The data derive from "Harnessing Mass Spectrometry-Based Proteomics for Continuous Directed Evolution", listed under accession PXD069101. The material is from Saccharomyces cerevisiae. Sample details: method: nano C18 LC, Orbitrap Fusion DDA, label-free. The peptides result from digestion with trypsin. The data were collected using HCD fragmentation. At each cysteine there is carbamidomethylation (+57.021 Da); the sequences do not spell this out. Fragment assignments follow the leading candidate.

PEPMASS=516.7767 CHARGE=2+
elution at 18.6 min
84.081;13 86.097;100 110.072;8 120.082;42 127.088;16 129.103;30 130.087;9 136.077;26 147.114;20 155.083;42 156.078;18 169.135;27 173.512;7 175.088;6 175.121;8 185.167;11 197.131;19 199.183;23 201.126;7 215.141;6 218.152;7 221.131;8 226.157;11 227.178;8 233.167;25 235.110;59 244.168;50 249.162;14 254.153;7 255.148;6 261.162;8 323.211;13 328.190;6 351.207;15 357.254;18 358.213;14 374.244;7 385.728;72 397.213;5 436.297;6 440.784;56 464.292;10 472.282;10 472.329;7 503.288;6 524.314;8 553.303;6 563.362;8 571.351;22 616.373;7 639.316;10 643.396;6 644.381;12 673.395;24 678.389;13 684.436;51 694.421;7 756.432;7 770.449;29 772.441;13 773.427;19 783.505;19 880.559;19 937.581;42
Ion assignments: y1 (147.114), y2 (218.152), y4 (374.244), y5 (503.288), y6 (616.373), y7 (673.395), y8 (770.449), y8++ (385.728), y1-H2O (129.103), y1-NH3 (130.087), y2-NH3 (201.126), a2 (235.110), internal PGLE (397.213), internal PGLEGV (553.303), imm K-NH3 (84.081), imm L/I (86.097), imm F (120.082)
Likeliest peptide: DFPGLEGVAK (99%)
Modified residues: none
Formula: C47H73N11O15
Calculated monoisotopic mass: 1031.5288 Da
Matched intensity: 37%
Cleavages seen: 7 of 9
Source protein: Threonine--tRNA ligase, cytoplasmic (THS1, P04801)
Location: 204-213
Organism: Saccharomyces cerevisiae
Neutral mass: 1031.539 Da
Cleavage: one end was not made by the enzyme